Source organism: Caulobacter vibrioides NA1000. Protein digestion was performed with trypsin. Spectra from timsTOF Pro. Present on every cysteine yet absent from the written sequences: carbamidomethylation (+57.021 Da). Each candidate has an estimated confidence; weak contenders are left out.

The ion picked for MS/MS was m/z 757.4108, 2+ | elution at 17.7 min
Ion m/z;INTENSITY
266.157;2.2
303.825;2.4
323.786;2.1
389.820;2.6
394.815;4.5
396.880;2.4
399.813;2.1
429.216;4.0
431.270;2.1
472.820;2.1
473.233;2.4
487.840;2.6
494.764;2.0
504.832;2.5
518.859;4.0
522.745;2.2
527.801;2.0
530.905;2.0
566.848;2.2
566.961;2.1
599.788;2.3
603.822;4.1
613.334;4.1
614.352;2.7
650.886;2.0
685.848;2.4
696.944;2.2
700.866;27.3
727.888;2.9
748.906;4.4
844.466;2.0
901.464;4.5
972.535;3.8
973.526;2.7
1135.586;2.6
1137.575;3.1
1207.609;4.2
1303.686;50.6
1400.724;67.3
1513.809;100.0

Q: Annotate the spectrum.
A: 431.270 = y4; 844.466 = y8; 972.535 = y10; 1135.586 = y11; 603.822 = y12²⁺; 1303.686 = y13; 1400.724 = y14; 700.866 = y14²⁺; 613.334 = b6; 748.906 = prec-NH3²⁺; 1513.809 = prec; 429.216 = int. PPAY

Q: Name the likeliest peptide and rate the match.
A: LPPAYAGDQVAKGAR (very high, 99%)

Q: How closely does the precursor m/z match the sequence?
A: Expected m/z 757.4097; deviation +1.4 ppm.